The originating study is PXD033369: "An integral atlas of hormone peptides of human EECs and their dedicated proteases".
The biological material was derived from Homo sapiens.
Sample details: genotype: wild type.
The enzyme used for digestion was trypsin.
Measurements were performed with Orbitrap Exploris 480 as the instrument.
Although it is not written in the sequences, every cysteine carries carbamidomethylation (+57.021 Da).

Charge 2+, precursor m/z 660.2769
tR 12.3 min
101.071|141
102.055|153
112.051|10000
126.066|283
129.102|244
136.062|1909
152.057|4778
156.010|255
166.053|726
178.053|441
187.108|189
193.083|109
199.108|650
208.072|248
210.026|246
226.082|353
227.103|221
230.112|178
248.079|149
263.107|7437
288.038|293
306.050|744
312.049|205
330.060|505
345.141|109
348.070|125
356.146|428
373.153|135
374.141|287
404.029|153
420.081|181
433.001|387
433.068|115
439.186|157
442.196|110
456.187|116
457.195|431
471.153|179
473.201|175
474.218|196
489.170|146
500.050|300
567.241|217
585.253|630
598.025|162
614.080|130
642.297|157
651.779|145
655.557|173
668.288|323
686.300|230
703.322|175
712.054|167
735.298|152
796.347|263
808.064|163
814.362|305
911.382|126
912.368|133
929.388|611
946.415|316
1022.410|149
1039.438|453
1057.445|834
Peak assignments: imm(Q) (101.07) | imm(E) (102.06) | y1 (166.05) | a2 (199.11) | b2 (227.10) | y2 (263.11) | internal-TQD (345.14) | b3 (356.15) | y3-H2O (373.15) | y3-NH3 (374.14) | b4-H2O (439.19) | y4-CH4SO (442.20) | b4 (457.20) | internal-QTQD (473.20) | y4-NH3 (489.17) | b5-H2O (567.24) | b5 (585.25) | b6-H2O (668.29) | b6 (686.30) | y6 (735.30) | b7-H2O (796.35) | b7 (814.36) | b8-H2O (911.38) | b8-NH3 (912.37) | b8 (929.39) | b9-H2O (1039.44) | b9 (1057.45)
Candidate: PEETQTQDQPM[+15.9949] (confidence 95%)
Calculated monoisotopic mass: 1318.5347 Da
Precursor error: +3.4 ppm
Share of listed intensity explained: 39%
Cleavage: one end was not made by the enzyme